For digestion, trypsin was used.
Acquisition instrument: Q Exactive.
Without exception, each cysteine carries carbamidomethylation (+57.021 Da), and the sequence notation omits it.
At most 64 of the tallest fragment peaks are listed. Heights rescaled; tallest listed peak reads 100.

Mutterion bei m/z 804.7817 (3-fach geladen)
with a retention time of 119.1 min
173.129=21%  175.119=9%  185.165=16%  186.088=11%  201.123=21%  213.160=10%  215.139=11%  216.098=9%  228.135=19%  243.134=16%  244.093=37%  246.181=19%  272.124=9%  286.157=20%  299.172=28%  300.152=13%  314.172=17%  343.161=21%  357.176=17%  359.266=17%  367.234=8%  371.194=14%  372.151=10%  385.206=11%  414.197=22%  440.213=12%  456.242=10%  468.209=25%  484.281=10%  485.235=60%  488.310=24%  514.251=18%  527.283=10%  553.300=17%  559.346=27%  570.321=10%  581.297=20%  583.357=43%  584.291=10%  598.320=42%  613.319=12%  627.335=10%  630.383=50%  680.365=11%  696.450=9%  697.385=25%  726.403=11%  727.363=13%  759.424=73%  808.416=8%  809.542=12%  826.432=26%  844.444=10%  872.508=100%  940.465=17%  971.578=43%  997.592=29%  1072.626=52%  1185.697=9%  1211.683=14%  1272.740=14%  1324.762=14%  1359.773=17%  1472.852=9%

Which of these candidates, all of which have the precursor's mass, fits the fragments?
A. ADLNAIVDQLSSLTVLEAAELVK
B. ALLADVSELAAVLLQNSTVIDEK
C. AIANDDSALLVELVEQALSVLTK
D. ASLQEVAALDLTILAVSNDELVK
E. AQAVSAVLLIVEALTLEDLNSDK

Result: A, ADLNAIVDQLSSLTVLEAAELVK. Matched b and y fragment ions: 19 for A, 1 for B, 1 for C, 3 for D and 1 for E.

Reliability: 0.99
Fragment annotation: 173.129: int LS-CO; 185.165: int IV-CO; 186.088: int NA; 201.123: int LS; 213.160: int IV; 215.139: int LT; 216.098: int DQ-CO; 228.135: int LN; 243.134: int LE; 244.093: int DQ; 246.181: y2; 272.124: int EAA; 299.172: int LNA; 300.152: b3; 314.172: int LEA; 343.161: int DLN; 357.176: int DQL; 359.266: y3; 385.206: int LEAA; 414.197: b4; 456.242: int IVDQ; 468.209: b5-NH3; 485.235: b5; 488.310: y4; 559.346: y5; 570.321: a6; 581.297: b6-NH3; 598.320: b6; 630.383: y6; 680.365: b7-NH3; 697.385: b7; 759.424: y7; 872.508: y8; 940.465: b9; 971.578: y9; 1072.626: y10; 1185.697: y11; 1272.740: y12; 1359.773: y13; 1472.852: y14
Likely interfering peptide: VWIDVGMLLPPLTR/2 at m/z 805.46, with 175.119: y1; 286.157: b2; 583.357: y5; 997.592: y9; 1211.683: y11; 1324.762: y12